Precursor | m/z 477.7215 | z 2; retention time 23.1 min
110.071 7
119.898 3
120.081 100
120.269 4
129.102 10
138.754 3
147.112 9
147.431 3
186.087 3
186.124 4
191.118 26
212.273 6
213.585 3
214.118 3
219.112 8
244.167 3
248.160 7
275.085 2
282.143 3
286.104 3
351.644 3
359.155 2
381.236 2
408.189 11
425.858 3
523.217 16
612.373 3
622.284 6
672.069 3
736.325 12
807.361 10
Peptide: FANVDC(cam)TK, probability 99%
Modified residues: carbamidomethylation on C6; Formula: C40H63N11O14S; Calculated mass: 953.4277 Da; Precursor error: +0.8 ppm; Explained intensity: 81%; Bonds covered: 7 of 7; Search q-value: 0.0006; Organism: Acinetobacter junii; Observed mass: 953.428 Da
Interpreted peaks:
120.08  F immonium
191.12  a2
523.22  y4
736.33  y6
408.19  y3
807.36  y7
129.10  y1-H2O
147.11  y1
219.11  b2
248.16  y2
622.28  y5
186.12  internal NV-CO
186.09  internal AN
214.12  internal NV

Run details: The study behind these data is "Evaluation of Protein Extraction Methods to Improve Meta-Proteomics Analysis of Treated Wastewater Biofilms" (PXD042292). The study compares protein extraction methods for metaproteomics of reclaimed water biofilms. Six methods (B-PER, RIPA, PreOmics, SDS, AllPrep, Urea) were tested on a mixed culture of four bacteria, and the best four were then applied to non-chlorinated and chlorinated treated wastewater effluent biofilms. The digestion used trypsin. The experiment used Q Exactive HF as its mass spectrometer.